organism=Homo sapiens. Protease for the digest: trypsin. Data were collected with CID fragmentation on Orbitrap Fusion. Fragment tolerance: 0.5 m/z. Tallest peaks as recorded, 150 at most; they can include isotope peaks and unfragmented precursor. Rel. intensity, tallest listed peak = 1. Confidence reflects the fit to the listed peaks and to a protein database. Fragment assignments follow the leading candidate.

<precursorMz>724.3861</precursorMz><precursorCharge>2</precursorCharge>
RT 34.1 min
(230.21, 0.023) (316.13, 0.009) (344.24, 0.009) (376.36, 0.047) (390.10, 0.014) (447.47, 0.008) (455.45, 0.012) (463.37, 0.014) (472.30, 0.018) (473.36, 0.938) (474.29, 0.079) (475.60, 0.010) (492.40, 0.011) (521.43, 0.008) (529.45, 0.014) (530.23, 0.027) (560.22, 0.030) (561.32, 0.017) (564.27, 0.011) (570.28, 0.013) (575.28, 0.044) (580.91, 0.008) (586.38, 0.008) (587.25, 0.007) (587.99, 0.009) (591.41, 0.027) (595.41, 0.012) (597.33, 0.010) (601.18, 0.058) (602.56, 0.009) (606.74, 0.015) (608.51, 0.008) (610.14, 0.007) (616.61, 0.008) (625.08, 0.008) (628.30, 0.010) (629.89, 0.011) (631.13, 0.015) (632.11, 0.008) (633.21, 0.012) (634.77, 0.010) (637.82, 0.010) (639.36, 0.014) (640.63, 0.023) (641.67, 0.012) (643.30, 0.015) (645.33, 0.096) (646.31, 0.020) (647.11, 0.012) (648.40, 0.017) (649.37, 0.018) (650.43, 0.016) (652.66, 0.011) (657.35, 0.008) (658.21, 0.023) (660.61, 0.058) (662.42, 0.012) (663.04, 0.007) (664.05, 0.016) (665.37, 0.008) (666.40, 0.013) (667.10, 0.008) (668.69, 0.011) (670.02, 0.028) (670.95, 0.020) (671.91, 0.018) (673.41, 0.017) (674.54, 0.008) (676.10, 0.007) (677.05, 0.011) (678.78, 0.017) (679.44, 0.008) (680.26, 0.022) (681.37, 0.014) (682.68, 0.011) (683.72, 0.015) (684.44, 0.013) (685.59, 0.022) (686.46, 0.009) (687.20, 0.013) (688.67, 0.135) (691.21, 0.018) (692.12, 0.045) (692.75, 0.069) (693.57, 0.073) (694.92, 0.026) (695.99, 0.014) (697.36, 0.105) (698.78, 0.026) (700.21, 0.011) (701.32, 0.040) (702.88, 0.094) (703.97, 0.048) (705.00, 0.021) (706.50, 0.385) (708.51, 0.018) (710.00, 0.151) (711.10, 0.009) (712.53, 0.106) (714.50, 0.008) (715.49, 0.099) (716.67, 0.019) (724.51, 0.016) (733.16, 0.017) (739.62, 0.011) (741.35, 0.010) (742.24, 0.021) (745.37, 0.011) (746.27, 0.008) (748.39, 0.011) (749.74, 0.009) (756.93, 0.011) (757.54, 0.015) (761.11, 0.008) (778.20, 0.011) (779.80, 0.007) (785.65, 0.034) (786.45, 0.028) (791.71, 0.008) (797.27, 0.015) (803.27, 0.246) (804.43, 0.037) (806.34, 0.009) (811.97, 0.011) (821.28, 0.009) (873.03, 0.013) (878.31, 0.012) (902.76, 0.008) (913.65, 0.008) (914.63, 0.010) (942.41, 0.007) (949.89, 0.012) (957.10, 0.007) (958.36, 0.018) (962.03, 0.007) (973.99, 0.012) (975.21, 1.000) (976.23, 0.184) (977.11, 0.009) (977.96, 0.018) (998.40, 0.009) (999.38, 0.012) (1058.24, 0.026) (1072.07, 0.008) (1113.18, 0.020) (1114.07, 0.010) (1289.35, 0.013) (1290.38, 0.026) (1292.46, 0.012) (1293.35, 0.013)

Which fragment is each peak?
376.36  y1
473.36  y2
645.33  y4
575.28  b3
803.27  b5
975.21  b7
742.24  y5-H2O
715.49  precursor-H2O^2
474.29  y2 M+1
646.31  y4 M+1
804.43  b5 M+1
976.23  b7 M+1

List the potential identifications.
(tmt)-C(cam)GQLDGDPK(tmt) (prob. 0.99)

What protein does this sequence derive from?
Phosphatidylinositol-3,5-bisphosphate 3-phosphatase MTMR6 (MTMR6, Q9Y217), residues 383 to 391.

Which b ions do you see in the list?
b3, b5 and b7.